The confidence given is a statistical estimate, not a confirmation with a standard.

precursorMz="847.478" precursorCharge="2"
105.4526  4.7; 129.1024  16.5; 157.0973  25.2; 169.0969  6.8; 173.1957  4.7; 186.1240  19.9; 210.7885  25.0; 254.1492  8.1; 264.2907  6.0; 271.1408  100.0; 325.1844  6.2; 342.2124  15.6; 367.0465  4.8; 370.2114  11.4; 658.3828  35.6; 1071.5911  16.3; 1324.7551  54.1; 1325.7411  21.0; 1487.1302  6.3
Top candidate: GVNVPGVSVNLPGITE(me)K
ID confidence: outside chance
Neutral mass: 1692.941 Da
Interpreted peaks: 129.1024: a2, 157.0973: b2, 254.1492: int. VPG, 271.1408: b3, 342.2124: a4, 370.2114: b4, 658.3828: y6, 1071.5911: y10, 1324.7551: y13

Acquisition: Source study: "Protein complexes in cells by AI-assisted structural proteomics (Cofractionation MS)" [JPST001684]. organism=Bacillus subtilis subsp. subtilis str. 168. The enzyme used for digestion was trypsin. Data were collected on Q Exactive.